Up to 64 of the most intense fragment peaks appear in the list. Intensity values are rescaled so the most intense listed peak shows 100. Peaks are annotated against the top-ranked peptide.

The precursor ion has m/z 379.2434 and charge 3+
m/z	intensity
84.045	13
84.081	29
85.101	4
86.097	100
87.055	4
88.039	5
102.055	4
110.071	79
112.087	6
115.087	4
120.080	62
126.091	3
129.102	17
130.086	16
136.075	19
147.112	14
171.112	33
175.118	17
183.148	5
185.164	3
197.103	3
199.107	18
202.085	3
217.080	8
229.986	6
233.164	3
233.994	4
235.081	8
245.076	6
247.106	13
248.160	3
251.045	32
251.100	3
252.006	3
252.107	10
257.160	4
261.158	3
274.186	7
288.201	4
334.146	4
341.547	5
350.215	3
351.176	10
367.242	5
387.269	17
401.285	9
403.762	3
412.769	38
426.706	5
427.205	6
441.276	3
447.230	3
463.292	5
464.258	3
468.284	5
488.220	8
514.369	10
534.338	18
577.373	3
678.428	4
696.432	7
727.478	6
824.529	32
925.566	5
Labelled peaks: 86.097 = imm(L/I) | 412.769 = y7^2+ | 824.529 = y7 | 84.081 = imm(K-17) | 129.102 = y1-18 | 130.086 = y1-17 | 147.112 = y1 | 112.087 = imm(R-17) | 727.478 = y6 | 183.148 = a2 | 463.292 = y8^2+ | 925.566 = y8 | 367.242 = internal PLR | 341.547 = y9^3+ | 678.428 = b6 | 403.762 = y7-18^2+ | 248.160 = y2
Top candidate: IPTPLRPLTK 0.99
PTMs: none; Formula: C53H94N14O13; Monoisotopic mass: 1134.7125 Da; Error: -3.6 ppm; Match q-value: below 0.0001; From protein: Molybdopterin synthase sulfur carrier subunit (NITMOv2_2400, A0A0K2GCY2); Measured neutral mass: 1134.708 Da; Residues whose order the peaks leave open: L5-R6, P7-L8
Another precursor seems to contribute: NHVIHFLVR (3+), giving 175.118 = y1 | 252.107 = b2 | 274.186 = y2 | 351.176 = b3 | 387.269 = y3 | 464.258 = b4 | 534.338 = y4

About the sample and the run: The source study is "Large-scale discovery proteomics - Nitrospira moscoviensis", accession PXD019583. In terms of species, the sample is from Nitrospira moscoviensis. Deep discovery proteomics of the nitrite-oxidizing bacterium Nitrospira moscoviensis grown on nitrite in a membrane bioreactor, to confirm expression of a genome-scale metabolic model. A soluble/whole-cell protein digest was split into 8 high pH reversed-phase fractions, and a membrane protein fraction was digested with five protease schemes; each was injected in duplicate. Experimental condition: run type: fraction series; strain: M-1; genome: NZ_CP011801.1; material: cells; medium: NOB mineral salts medium with nitrite; setting: membrane bioreactor, steady state; extract: soluble protein fraction, high pH reversed-phase fractionated; fraction: high pH fraction 8. The digesting enzyme was trypsin. Spectra from Q Exactive.